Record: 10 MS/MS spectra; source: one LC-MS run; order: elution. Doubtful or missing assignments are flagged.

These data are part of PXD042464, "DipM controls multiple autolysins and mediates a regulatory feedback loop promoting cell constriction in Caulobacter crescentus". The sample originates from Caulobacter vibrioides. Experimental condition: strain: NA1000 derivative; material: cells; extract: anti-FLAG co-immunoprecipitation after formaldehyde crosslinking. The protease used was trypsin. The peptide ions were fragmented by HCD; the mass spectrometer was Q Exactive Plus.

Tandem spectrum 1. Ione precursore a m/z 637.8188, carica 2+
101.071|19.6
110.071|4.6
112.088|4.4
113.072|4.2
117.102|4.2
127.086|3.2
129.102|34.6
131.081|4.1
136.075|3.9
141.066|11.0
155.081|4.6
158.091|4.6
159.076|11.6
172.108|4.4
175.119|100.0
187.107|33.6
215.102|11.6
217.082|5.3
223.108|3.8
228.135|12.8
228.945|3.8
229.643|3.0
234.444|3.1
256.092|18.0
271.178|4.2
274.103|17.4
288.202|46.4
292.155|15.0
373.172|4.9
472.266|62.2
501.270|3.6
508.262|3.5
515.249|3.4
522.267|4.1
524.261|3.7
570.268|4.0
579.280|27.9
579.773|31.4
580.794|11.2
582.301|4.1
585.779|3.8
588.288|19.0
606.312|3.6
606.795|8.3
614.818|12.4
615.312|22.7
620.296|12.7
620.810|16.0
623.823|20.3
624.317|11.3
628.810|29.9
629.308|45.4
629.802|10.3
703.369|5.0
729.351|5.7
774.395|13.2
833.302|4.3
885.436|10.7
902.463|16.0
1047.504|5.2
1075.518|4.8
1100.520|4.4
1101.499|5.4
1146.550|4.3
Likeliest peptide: KWWSSGVGDPR (unlikely, 20%) or KWWSSGVGPDR (unlikely, 20%)
Annotated peaks, taking the likeliest candidate: y1+ (175.119) | prec-NH3++ (629.308) | prec-H2O++ (628.810) | b4+ (588.288) | y1-NH3+ (158.091) | b10+ (1100.520) | imm(R-NH3) (112.088) | y10+ (1146.550) | y6-H2O+ (582.301) | b3+ (501.270)

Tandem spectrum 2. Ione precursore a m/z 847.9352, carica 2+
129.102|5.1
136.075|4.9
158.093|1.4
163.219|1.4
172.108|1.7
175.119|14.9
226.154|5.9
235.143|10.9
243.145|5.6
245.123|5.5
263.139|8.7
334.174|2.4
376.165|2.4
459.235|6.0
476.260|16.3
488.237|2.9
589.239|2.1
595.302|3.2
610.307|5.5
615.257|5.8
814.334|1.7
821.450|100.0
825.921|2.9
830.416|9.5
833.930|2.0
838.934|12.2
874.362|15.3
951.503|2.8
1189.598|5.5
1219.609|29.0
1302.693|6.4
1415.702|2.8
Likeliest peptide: YVGRPASASTAAGLMSR (probable, 90%)
Formula: C71H119N23O23S; Monoisotopic mass: 1693.8570 Da; Bond coverage: 5 of 16
Annotated peaks: y13+ (1219.609) | b4+ (476.260) | y1+ (175.119) | prec-H2O++ (838.934) | a2+ (235.143) | b2+ (263.139) | b14+ (1302.693) | b4-NH3+ (459.235) | b13+ (1189.598) | y2-NH3+ (245.123) | y13++ (610.307) | imm(Y) (136.075) | b13++ (595.302) | b15-H2O+ (1415.702) | y3-NH3+ (376.165) | y1-NH3+ (158.093)

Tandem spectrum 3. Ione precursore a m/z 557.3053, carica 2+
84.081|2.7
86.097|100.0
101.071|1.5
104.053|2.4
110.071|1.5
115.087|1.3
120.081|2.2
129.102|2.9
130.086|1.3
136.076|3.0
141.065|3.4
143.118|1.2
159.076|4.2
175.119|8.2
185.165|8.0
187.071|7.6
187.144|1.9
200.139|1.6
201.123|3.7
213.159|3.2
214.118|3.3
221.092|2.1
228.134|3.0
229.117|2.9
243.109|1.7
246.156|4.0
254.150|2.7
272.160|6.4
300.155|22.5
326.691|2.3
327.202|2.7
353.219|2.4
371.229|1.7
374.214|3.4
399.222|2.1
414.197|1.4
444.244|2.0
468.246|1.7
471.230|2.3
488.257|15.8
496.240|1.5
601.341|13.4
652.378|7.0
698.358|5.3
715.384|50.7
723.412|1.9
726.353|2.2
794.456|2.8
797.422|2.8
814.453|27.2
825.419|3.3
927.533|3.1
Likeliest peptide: ADIVNLNQAR (confident, 99%)
Formula: C46H80N16O16; Monoisotopic mass: 1112.5938 Da; Bond coverage: 8 of 9
Annotated peaks: imm(L/I) (86.097) | y6+ (715.384) | y7+ (814.453) | b3+ (300.155) | y4+ (488.257) | y5+ (601.341) | y1+ (175.119) | int. IV-CO (185.165) | b2+ (187.071) | a3+ (272.160) | y6-NH3+ (698.358) | a2+ (159.076) | y2+ (246.156) | int. DI-CO (201.123) | y3+ (374.214) | int. VN (214.118) | int. IV (213.159) | y8+ (927.533) | int. NL (228.134) | int. DI (229.117) | y7-NH3+ (797.422) | int. IVN (327.202) | y4-NH3+ (471.230) | b4+ (399.222) | int. NQ (243.109) | a4+ (371.229) | int. NL-CO (200.139) | b5-NH3+ (496.240) | imm(Q) (101.071)

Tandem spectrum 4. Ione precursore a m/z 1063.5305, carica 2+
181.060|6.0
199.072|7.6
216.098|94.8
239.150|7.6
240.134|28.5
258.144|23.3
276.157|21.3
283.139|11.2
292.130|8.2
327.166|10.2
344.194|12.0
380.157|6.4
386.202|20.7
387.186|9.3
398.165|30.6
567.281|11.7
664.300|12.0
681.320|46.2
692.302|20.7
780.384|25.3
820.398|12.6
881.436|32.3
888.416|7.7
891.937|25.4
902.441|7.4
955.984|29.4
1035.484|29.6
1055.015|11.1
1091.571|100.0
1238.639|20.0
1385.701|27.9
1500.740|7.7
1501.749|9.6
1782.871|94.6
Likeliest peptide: SQKPGQDFFPLTVNYQEK (confident, 99%)
Formula: C97H144N24O30; Monoisotopic mass: 2125.0480 Da; Bond coverage: 11 of 17
Annotated peaks: y9+ (1091.571) | b2+ (216.098) | y15+ (1782.871) | y5+ (681.320) | y7+ (881.436) | int. PGQD (398.165) | b9+ (1035.484) | y16++ (955.984) | y11+ (1385.701) | y15++ (891.937) | y6+ (780.384) | y2-H2O+ (258.144) | y2+ (276.157) | y3-H2O+ (386.202) | int. PGQDFF (692.302) | y10+ (1238.639) | b3+ (344.194) | y5-NH3+ (664.300) | y4+ (567.281) | int. PGQ (283.139) | prec-NH3++ (1055.015) | b3-NH3+ (327.166) | y12+ isotope (1501.749) | y3-NH3+ (387.186) | int. YQ (292.130) | y12+ (1500.740) | b8+ (888.416) | b2-NH3+ (199.072)

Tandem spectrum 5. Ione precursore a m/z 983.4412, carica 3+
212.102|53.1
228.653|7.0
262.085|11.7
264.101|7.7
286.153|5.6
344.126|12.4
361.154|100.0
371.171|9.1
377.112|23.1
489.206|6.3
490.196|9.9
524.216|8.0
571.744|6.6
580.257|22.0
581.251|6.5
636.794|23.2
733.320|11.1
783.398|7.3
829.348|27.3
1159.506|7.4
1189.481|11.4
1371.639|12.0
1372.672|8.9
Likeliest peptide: TC(+57.02)DIKDPSQNIVWTTPEGGGGPNYPNM (probable, 90%)
Formula: C126H190N34O44S2; Monoisotopic mass: 2947.3117 Da; Bond coverage: 10 of 26
Annotated peaks: y3+ (361.154) | int. PN (212.102) | b11++ (636.794) | b3+ (377.112) | b10++ (580.257) | y3-NH3+ (344.126) | b2+ (262.085) | y12+ (1189.481) | b6+ (733.320) | b4+ (490.196) | y4+ (524.216) | y2+ (264.101) | b10+ (1159.506) | b10-NH3++ (571.744) | int. NYPN (489.206) | int. VW (286.153)

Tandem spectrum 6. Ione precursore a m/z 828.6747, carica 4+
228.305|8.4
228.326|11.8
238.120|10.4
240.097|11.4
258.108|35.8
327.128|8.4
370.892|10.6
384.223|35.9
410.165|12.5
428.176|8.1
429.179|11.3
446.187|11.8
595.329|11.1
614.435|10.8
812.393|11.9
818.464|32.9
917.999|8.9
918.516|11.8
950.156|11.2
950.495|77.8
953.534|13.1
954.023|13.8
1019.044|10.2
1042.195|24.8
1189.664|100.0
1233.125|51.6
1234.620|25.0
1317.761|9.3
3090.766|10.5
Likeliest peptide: STSSTPSAKPMAEMAAEFGLKPAEYDVVLKR (probable, 90%)
Formula: C145H235N37O47S2; Monoisotopic mass: 3310.6577 Da; Bond coverage: 8 of 30
Annotated peaks: y10+ (1189.664) | y22++ (1233.125) | int. PSAK (384.223) | b3-H2O+ (258.108) | y17++ (953.534) | b5-H2O+ (446.187) | int. PMAE (429.179) | y26+++ (950.156) | y10++ (595.329) | y5+ (614.435) | y18++ (1019.044) | y11+ (1317.761) | y16++ (917.999)

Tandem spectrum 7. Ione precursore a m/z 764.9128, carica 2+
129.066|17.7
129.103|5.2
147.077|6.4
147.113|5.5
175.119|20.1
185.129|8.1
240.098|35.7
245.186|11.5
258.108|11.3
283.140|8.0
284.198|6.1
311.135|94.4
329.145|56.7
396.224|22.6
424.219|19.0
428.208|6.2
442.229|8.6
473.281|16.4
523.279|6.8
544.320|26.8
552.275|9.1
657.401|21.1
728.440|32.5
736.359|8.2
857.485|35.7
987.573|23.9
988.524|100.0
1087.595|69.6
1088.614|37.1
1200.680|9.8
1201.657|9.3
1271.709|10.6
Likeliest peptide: EQALVMEAIAGGLAR (confident, 99%)
Formula: C65H113N19O21S; Monoisotopic mass: 1527.8079 Da; Bond coverage: 10 of 14
Annotated peaks: y10+ (988.524) | b3-H2O+ (311.135) | y11+ (1087.595) | b3+ (329.145) | y9+ (857.485) | b2-H2O+ (240.098) | y8+ (728.440) | y6+ (544.320) | y7+ (657.401) | y1+ (175.119) | b4-H2O+ (424.219) | int. AG (129.066) | y5+ (473.281) | b2+ (258.108) | y13+ (1271.709) | y12+ (1200.680) | b4+ (442.229) | int. AL (185.129) | int. ALV (284.198)

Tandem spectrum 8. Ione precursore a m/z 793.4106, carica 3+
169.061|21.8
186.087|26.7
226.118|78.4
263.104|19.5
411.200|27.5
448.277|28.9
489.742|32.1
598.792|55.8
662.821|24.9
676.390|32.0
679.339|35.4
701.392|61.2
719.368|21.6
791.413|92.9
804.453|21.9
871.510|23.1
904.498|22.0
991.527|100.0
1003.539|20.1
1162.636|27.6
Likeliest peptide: ANPQLDFAGTTTGLSIDVETLSK (probable, 90%)
Formula: C103H168N26O38; Monoisotopic mass: 2377.2013 Da; Bond coverage: 7 of 22
Annotated peaks: y9+ (991.527) | y7+ (791.413) | int. PQ (226.118) | y6+ (676.390) | y4+ (448.277) | b4+ (411.200) | b2+ (186.087) | y8+ (904.498) | b2-NH3+ (169.061) | int. DF (263.104)

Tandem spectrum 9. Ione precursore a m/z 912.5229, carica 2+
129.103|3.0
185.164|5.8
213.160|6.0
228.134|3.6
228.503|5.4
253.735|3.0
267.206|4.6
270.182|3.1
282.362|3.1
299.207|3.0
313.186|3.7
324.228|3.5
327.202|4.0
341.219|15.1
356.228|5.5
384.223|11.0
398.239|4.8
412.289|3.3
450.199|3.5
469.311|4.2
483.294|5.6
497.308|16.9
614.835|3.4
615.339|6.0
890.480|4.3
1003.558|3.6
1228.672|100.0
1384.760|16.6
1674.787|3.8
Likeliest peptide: IVAGVGVPQLTAIMEAVR (probable, 90%)
Formula: C81H142N22O23S; Monoisotopic mass: 1823.0339 Da; Bond coverage: 7 of 17
Annotated peaks: y11+ (1228.672) | b6+ (497.308) | y13+ (1384.760) | b4+ (341.219) | b2+ (213.160) | a2+ (185.164) | y8+ (890.480) | a6+ (469.311) | int. VAGV (327.202) | int. GVGV (313.186) | int. VAG (228.134) | y9+ (1003.558) | y11++ (614.835)

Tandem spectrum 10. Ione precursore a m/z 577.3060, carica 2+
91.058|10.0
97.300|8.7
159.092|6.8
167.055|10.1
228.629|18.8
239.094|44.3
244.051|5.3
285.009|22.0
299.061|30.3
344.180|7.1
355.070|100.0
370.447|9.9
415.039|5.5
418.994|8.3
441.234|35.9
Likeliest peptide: GAVWLWPPEV (possible, 60%)
Annotated peaks: y4+ (441.234) | y3+ (344.180) | imm(W) (159.092)